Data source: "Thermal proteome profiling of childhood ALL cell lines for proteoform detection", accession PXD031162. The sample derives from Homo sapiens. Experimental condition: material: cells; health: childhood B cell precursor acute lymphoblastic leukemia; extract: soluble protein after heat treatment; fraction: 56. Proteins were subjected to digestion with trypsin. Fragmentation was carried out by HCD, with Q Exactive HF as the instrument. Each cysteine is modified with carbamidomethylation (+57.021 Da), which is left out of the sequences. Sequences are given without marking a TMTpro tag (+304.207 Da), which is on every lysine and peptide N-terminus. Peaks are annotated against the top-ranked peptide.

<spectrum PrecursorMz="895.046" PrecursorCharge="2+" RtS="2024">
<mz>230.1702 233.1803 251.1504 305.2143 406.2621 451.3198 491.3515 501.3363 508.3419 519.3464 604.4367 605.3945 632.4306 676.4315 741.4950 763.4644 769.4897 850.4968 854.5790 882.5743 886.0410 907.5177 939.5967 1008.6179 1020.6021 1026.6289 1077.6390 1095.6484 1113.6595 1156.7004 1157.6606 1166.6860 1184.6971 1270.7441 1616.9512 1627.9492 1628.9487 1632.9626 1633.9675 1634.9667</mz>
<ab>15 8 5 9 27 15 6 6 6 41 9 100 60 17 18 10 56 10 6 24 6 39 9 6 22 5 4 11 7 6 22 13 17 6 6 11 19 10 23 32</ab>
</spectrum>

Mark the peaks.
251.1504 -> int. LH, 305.2143 -> tag ion, 406.2621 -> b1, 451.3198 -> y1, 491.3515 -> a2, 501.3363 -> b2-H2O, 508.3419 -> y2, 519.3464 -> b2, 604.4367 -> a3, 605.3945 -> y3, 632.4306 -> b3, 676.4315 -> y4, 741.4950 -> a4, 763.4644 -> y5, 769.4897 -> b4, 850.4968 -> y6, 854.5790 -> a5, 882.5743 -> b5, 886.0410 -> parent-H2O++, 907.5177 -> y7, 939.5967 -> b6, 1008.6179 -> b7-H2O, 1020.6021 -> y8, 1026.6289 -> b7, 1095.6484 -> b8-H2O, 1113.6595 -> b8, 1156.7004 -> a9, 1157.6606 -> y9, 1166.6860 -> b9-H2O, 1184.6971 -> b9, 1270.7441 -> y10

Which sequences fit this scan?
TLLHLGSSAPGK [99%]

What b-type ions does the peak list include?
b1, b2, b3, b4, b5, b6, b7, b8 and b9.

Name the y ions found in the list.
y1, y2, y3, y4, y5, y6, y7, y8, y9 and y10.